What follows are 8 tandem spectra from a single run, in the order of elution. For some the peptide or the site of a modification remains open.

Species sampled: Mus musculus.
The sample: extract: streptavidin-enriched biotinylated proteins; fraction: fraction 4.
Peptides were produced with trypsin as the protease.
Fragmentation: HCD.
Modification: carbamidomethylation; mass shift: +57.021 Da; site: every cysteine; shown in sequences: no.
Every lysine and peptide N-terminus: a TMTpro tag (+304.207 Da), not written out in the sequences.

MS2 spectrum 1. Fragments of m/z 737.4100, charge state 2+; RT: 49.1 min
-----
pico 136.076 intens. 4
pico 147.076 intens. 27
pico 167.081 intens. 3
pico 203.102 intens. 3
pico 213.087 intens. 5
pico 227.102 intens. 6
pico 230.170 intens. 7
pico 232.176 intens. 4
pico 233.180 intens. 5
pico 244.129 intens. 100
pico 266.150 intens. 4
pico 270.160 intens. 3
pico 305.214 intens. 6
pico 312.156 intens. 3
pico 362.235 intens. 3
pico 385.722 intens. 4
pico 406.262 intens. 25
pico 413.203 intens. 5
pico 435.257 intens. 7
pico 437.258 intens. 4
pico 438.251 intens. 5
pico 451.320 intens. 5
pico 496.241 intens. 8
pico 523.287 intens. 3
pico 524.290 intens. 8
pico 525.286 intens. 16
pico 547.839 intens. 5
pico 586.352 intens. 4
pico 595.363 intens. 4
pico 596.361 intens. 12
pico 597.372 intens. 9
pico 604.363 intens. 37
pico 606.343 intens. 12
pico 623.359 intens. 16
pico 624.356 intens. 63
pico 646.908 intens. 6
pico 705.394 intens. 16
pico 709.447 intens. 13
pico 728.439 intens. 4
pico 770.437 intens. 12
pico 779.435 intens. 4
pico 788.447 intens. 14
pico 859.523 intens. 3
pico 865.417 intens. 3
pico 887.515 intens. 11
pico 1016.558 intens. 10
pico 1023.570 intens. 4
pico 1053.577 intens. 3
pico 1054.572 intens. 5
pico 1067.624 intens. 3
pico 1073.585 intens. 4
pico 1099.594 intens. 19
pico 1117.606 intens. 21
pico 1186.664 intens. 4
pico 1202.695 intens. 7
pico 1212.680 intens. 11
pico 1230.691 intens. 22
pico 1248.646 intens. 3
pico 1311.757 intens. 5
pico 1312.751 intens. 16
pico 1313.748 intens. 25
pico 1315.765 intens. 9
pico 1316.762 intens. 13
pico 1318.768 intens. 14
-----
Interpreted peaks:
244.13 y2
604.36 b3
147.08 y1
406.26 b1
1230.69 b9
1117.61 b8
1099.59 b8-H2O
788.45 b5
770.44 b5-H2O
887.52 b6
1212.68 b9-H2O
1016.56 b7
1202.70 a9
227.10 y2-NH3
305.21 intact tag
413.20 PSVE internal
586.35 b3-H2O
859.52 a6
Peptide call: TPTPSVETLPQ
Confidence: very high

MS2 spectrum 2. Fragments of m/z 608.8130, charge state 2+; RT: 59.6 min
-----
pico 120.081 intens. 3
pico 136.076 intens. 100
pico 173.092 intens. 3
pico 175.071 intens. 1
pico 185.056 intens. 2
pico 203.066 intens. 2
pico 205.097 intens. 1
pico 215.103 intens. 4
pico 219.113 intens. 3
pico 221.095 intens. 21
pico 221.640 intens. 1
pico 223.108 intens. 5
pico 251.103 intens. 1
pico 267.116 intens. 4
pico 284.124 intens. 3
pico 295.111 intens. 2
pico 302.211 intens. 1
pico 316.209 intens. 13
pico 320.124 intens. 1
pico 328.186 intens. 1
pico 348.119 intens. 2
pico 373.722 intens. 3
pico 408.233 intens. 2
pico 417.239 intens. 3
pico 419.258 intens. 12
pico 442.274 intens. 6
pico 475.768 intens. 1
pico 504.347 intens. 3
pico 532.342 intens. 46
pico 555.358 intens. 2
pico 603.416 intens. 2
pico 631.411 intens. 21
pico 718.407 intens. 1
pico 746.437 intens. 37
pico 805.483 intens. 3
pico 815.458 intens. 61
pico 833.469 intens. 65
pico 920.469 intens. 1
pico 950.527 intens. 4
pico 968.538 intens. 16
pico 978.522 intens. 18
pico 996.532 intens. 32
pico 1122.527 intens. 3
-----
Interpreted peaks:
136.08 Imm-Y
833.47 b5
815.46 b5-H2O
532.34 b2
746.44 b4
996.53 b6
631.41 b3
221.10 y2
978.52 b6-H2O
968.54 a6
419.26 b1
223.11 SY-CO internal
267.12 YM-CO internal
215.10 VD internal
504.35 a2
185.06 DS-H2O internal
203.07 DS internal
603.42 a3
295.11 YM internal
175.07 DS-CO internal
251.10 SY internal
328.19 LVD internal
Peptide call: NLVDSYMA
Confidence: very high

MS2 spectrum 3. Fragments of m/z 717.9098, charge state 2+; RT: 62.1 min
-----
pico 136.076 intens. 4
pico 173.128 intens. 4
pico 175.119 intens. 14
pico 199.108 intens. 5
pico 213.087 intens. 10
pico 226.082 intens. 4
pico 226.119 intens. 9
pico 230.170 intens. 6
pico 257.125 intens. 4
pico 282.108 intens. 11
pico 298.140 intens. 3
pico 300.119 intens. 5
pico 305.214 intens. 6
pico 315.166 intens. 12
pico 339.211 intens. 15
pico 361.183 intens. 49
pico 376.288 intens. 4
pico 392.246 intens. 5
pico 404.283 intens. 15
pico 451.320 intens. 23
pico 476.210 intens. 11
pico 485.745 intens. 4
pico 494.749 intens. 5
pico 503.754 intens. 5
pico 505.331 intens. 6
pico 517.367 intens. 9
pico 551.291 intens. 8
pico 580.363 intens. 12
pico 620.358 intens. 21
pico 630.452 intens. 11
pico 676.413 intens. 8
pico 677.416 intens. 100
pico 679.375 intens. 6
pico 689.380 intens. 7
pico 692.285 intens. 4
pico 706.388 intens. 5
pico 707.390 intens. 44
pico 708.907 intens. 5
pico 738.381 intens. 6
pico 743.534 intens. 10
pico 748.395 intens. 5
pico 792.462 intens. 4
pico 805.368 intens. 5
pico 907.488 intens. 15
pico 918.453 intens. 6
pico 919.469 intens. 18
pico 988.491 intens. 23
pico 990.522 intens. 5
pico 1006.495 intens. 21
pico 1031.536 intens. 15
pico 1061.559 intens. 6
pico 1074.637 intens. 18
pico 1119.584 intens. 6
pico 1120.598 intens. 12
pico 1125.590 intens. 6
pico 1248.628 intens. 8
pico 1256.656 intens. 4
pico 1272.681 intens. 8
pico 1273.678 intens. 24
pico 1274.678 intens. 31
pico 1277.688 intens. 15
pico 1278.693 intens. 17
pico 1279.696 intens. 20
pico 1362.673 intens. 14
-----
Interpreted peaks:
361.18 y3
1074.64 b7
1031.54 y9
404.28 b1
175.12 y1
476.21 y4
630.45 b3
743.53 b4
517.37 b2
918.45 y8
305.21 intact tag
708.91 prec-H2O^2
805.37 y7
376.29 a1
692.29 y6
Peptide call: VLLLSEN[Deamidated]GER
Confidence: very high

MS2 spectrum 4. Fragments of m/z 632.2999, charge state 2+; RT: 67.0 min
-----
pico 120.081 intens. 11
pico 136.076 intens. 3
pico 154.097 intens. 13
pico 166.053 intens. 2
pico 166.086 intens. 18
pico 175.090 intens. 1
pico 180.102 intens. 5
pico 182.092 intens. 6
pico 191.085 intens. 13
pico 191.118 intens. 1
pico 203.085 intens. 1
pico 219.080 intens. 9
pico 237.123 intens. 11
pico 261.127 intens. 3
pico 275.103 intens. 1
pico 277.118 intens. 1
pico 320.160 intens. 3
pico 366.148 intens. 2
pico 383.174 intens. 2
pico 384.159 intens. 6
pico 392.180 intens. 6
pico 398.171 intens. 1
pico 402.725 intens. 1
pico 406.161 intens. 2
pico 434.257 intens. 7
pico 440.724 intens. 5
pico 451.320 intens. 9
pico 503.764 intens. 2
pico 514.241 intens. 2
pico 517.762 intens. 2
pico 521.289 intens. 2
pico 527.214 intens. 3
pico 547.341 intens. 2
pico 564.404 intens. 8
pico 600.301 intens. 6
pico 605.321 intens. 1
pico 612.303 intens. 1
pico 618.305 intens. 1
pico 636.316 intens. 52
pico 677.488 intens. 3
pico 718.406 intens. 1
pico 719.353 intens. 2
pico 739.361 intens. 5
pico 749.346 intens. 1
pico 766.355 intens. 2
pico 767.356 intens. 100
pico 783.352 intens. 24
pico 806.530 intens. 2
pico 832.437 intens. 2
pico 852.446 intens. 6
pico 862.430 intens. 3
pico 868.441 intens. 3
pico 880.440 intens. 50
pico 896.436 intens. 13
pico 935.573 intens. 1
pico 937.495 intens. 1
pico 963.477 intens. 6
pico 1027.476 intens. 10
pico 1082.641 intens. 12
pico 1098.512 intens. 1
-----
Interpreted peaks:
767.36 b4
636.32 b3
880.44 b5
166.09 y1
191.09 M[Oxidation]A-CO internal
120.08 Imm-F
237.12 y2
1027.48 b6
219.08 M[Oxidation]A internal
434.26 b1
852.45 a5
384.16 y3
600.30 prec-CH4SO^2
963.48 b6-CH4SO
739.36 a4
320.16 y3-CH4SO
261.13 IM[Oxidation] internal
862.43 b5-H2O
521.29 b2
366.15 y3-H2O
749.35 b4-H2O
618.31 b3-H2O
1098.51 b7
Peptide call: ESDMIM[Oxidation]AF
Confidence: very high

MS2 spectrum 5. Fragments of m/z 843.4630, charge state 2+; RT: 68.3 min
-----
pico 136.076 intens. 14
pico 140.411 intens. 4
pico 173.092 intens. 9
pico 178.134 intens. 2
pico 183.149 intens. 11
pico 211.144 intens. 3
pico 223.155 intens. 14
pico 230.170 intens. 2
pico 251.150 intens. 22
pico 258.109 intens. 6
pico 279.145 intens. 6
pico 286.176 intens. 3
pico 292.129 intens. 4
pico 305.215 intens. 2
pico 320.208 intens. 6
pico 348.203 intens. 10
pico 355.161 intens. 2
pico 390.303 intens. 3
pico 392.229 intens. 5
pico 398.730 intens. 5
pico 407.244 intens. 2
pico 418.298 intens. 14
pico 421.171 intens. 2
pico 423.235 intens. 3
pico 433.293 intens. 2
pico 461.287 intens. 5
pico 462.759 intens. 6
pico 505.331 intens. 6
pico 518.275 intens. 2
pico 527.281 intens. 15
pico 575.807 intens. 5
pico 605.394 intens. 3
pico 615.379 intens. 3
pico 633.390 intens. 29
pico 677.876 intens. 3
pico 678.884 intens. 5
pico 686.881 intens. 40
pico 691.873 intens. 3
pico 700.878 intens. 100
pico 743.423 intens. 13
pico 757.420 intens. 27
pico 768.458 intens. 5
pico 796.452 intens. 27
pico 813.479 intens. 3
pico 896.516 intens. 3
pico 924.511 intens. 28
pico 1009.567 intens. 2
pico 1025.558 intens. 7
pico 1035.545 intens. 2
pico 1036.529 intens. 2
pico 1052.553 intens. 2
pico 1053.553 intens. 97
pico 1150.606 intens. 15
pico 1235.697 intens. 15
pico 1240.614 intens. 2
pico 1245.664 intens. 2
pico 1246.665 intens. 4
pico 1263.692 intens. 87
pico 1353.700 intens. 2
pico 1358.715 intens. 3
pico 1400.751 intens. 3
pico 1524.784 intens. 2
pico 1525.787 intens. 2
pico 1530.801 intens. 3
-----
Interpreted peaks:
700.88 b9^2
1053.55 b6
1263.69 b8
633.39 b3
924.51 b5
796.45 b4
757.42 b10^2
251.15 IH internal
1150.61 b7
1235.70 a8
223.16 IH-CO internal
418.30 b1
136.08 Imm-Y
183.15 PI-CO internal
348.20 PIH internal
173.09 y2
1025.56 a6
505.33 b2
258.11 QE internal
461.29 PIHL internal
768.46 a4
292.13 QY internal
1246.67 b8-NH3
1400.75 b9
615.38 b3-H2O
605.39 a3
423.24 y4
286.18 y3
896.52 a5
211.14 PI internal
691.87 b9-H2O^2
390.30 a1
1036.53 b6-NH3
421.17 YQE internal
305.22 intact tag
1035.55 b6-H2O
355.16 QEP internal
Peptide call: LSQYQEPIHLPG
Confidence: very high

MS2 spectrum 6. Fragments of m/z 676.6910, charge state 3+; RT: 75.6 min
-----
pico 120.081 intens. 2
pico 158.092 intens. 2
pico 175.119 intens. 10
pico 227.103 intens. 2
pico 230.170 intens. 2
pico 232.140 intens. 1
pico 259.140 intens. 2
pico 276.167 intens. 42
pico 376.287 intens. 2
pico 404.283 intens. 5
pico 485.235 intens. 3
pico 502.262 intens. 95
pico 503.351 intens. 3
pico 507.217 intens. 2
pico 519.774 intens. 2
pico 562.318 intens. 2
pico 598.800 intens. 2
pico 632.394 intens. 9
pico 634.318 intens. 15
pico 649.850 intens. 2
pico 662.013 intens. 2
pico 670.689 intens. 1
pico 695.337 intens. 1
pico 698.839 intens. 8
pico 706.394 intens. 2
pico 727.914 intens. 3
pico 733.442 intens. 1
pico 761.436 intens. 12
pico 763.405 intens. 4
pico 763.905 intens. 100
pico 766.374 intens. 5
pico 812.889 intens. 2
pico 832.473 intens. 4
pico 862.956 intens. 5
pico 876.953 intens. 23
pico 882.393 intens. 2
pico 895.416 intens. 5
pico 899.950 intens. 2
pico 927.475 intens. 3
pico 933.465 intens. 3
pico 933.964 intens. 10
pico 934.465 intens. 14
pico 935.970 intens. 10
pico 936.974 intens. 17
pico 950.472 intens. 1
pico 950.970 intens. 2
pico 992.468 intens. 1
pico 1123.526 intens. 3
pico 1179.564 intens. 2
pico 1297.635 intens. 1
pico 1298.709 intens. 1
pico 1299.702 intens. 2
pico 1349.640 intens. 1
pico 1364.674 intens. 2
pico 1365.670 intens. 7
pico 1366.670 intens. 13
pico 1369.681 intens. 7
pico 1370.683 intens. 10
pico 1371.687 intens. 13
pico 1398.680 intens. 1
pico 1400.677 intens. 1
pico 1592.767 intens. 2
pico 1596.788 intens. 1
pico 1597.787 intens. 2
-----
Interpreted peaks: no assignments
Peptide call: no peptide assigned

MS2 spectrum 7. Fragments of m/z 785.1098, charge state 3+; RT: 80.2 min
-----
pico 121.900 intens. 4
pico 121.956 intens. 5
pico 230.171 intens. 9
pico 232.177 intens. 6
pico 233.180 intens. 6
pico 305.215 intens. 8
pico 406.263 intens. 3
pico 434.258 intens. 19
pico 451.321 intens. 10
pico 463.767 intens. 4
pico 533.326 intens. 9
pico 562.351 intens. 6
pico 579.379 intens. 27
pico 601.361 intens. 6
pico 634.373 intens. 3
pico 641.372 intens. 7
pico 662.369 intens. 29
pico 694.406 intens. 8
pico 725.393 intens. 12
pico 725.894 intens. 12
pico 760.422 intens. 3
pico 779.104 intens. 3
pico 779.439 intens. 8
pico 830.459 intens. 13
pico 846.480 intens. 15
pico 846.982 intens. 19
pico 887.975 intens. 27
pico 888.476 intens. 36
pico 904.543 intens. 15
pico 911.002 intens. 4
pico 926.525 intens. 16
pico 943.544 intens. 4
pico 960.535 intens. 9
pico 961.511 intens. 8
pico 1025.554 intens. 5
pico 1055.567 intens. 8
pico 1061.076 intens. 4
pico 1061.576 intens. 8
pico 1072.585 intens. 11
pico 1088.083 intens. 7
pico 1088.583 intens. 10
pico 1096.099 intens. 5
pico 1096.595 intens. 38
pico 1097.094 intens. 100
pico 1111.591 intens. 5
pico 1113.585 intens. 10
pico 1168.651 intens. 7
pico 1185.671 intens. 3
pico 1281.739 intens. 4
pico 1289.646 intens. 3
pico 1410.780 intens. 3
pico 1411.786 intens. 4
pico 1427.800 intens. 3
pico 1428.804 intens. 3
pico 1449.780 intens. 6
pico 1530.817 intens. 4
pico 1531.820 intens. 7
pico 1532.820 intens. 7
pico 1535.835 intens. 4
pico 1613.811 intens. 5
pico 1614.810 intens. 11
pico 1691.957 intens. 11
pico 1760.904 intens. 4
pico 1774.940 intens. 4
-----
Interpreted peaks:
662.37 b3
579.38 y2
846.98 y12^2 M+1
434.26 b1
904.54 y5
846.48 y12^2
830.46 b5
1691.96 y12
1072.59 b7
451.32 y1
533.33 b2
960.54 y14^2
694.41 y3
1055.57 y6
779.44 prec-NH3^3
305.22 intact tag
641.37 y8^2
1168.65 y7
562.35 y2-NH3
1449.78 b10
911.00 y13^2
1774.94 b13
1281.74 y8
943.54 b6
1411.79 y9 M+1
1410.78 y9
406.26 a1
634.37 a3
779.10 prec-H2O^3
1185.67 b8
Peptide call: EVEPALELLEPIDQK with a sodium ion in place of a proton (+21.982 Da) (unlocalised)
Confidence: high

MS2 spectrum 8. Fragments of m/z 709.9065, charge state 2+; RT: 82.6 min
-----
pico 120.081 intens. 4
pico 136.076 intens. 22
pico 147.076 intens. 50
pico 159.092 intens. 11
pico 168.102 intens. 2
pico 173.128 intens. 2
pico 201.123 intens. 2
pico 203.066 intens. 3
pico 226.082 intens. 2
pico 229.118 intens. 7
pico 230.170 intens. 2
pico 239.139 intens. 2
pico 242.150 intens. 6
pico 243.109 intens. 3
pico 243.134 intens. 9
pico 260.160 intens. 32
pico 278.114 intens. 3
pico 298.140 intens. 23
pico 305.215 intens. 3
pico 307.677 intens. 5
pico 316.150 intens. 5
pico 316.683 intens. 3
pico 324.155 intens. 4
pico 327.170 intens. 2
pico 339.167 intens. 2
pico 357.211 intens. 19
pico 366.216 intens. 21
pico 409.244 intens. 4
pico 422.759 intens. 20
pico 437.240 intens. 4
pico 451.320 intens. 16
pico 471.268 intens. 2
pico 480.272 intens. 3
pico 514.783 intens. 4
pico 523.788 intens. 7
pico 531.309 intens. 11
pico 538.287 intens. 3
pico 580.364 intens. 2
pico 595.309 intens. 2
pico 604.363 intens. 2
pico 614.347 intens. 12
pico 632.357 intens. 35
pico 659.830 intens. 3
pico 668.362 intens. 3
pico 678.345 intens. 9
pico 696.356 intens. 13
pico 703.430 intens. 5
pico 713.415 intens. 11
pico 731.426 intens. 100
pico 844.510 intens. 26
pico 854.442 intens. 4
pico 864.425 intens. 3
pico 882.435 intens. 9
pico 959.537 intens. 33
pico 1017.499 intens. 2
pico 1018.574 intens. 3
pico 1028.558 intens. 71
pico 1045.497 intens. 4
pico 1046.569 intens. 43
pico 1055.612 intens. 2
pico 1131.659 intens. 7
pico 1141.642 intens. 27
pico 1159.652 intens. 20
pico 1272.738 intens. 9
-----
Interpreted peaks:
731.43 b4
1028.56 b7-H2O
147.08 y1
1046.57 b7
632.36 b3
959.54 b6
260.16 y2
1141.64 b8-H2O
844.51 b5
298.14 IDS-H2O internal
1159.65 b8
614.35 b3-H2O
531.31 b2
713.42 b4-H2O
1272.74 b9
243.13 y2-NH3
1131.66 a8
229.12 ID internal
242.15 y2-H2O
316.15 IDS internal
703.43 a4
203.07 DS internal
1018.57 a7
305.22 intact tag
201.12 TV internal
604.36 a3
173.13 TV-CO internal
Peptide call: PETVIDSLLQ
Confidence: very high